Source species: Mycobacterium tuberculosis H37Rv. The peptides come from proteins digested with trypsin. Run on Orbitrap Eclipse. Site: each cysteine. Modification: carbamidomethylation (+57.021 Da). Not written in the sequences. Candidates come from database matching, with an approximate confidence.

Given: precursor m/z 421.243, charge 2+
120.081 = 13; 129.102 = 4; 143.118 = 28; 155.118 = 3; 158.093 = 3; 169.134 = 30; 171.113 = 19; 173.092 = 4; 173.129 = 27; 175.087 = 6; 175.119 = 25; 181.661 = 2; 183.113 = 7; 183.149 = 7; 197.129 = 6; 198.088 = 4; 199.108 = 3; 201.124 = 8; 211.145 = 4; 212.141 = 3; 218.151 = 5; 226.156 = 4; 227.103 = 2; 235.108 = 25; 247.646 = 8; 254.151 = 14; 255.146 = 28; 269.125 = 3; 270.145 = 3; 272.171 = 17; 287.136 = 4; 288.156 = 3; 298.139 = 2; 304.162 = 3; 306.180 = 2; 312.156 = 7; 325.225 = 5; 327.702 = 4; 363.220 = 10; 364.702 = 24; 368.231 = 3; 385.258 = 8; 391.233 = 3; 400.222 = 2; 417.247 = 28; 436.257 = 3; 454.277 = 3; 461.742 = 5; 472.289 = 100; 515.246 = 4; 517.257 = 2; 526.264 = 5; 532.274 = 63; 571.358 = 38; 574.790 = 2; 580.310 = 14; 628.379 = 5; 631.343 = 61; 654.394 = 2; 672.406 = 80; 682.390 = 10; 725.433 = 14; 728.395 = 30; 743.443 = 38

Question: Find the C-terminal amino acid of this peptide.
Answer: Arginine, i.e. R.

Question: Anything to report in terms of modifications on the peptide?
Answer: Nope.

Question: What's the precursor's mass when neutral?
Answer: Taking the proton mass 1.00728 off the m/z and then multiplying by 2 gives 840.471 Da.

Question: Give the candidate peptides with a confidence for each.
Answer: LPVDLER [99%]

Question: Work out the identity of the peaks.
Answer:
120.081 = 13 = unknown; 129.102 = 4 = unknown; 143.118 = 28 = unknown; 155.118 = 3 = unknown; 158.093 = 3 = y1-NH3; 169.134 = 30 = unknown; 171.113 = 19 = unknown; 173.092 = 4 = unknown; 173.129 = 27 = unknown; 175.087 = 6 = unknown; 175.119 = 25 = y1; 181.661 = 2 = unknown; 183.113 = 7 = unknown; 183.149 = 7 = a2; 197.129 = 6 = unknown; 198.088 = 4 = unknown; 199.108 = 3 = unknown; 201.124 = 8 = unknown; 211.145 = 4 = b2; 212.141 = 3 = unknown; 218.151 = 5 = unknown; 226.156 = 4 = unknown; 227.103 = 2 = unknown; 235.108 = 25 = unknown; 247.646 = 8 = unknown; 254.151 = 14 = unknown; 255.146 = 28 = unknown; 269.125 = 3 = unknown; 270.145 = 3 = unknown; 272.171 = 17 = unknown; 287.136 = 4 = y2-NH3; 288.156 = 3 = unknown; 298.139 = 2 = unknown; 304.162 = 3 = y2; 306.180 = 2 = unknown; 312.156 = 7 = int. PVD; 325.225 = 5 = unknown; 327.702 = 4 = unknown; 363.220 = 10 = unknown; 364.702 = 24 = y6++; 368.231 = 3 = unknown; 385.258 = 8 = unknown; 391.233 = 3 = unknown; 400.222 = 2 = y3-NH3; 417.247 = 28 = y3; 436.257 = 3 = unknown; 454.277 = 3 = unknown; 461.742 = 5 = unknown; 472.289 = 100 = unknown; 515.246 = 4 = y4-NH3; 517.257 = 2 = unknown; 526.264 = 5 = unknown; 532.274 = 63 = y4; 571.358 = 38 = unknown; 574.790 = 2 = unknown; 580.310 = 14 = unknown; 628.379 = 5 = unknown; 631.343 = 61 = y5; 654.394 = 2 = unknown; 672.406 = 80 = unknown; 682.390 = 10 = unknown; 725.433 = 14 = unknown; 728.395 = 30 = y6; 743.443 = 38 = unknown
Likely also present: VATVSLPR/2 at m/z 421.76, with b2 171.11, y2 272.17, y3 385.26, y4 472.29, y5 571.36, y6 672.41, y7 743.44